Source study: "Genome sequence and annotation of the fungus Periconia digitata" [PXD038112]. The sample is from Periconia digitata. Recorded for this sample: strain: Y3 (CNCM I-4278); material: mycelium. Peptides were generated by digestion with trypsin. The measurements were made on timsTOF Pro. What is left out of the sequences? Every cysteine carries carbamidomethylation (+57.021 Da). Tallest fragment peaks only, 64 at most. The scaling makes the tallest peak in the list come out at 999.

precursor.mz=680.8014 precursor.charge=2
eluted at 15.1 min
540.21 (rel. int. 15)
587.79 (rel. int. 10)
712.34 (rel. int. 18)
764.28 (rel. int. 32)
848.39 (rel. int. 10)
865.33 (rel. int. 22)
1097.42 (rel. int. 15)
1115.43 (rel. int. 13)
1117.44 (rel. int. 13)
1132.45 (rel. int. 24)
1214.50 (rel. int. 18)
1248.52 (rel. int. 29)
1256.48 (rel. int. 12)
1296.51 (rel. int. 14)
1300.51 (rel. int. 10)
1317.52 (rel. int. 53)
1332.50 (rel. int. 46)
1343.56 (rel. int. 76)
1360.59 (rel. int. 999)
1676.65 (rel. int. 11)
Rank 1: RDDFDDTYSVK
Confidence in the match: probable
Modifications: none
Precursor mass error: -4.4 ppm
Intensity explained: 8%
Protein match: Involucrin repeat protein (PDIGIT_LOCUS8167, A0A9W4XNM9)
Protein positions: 641-651
Observed mass: 1359.588 Da
Stretches of unproven order: R1-D5, Y8-S9
Peak annotations: 712.34 y6; 764.28 b6; 865.33 b7; 1097.42 b9-18; 1115.43 b9; 1214.50 b10